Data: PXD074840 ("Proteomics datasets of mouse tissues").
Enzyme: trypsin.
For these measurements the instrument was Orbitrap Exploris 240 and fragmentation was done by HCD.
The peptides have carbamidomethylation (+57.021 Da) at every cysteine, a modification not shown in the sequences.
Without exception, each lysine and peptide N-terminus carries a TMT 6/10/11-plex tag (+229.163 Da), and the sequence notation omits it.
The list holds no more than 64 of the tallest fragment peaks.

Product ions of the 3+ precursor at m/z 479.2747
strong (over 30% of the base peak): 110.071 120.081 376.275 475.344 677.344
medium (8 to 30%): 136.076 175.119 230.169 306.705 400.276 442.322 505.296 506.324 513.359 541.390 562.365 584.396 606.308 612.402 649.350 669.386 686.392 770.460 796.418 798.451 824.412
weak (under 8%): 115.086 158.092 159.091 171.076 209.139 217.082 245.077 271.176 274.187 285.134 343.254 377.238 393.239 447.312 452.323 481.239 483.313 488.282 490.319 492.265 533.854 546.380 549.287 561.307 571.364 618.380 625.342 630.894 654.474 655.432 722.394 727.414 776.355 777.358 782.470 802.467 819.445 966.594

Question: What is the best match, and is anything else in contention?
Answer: {"FDGGAFHVK": 0.99}

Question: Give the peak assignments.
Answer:
376.275	y1
475.344	y2
612.402	y3
306.705	y3++
377.238	b1
492.265	b2
549.287	b3
606.308	b4
677.344	b5
824.412	b6
481.239	b7++
649.350	a5
796.418	a6
285.134	int(FH)
110.071	imm H
120.081	imm F
230.169	cleaved tag

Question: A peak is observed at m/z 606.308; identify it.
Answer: The ion b4 accounts for m/z 606.308: the first 4 residues (FDGG), charge 1+.

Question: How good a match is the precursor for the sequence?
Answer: That is an error of -0.2 ppm, since the calculated m/z is 479.2748.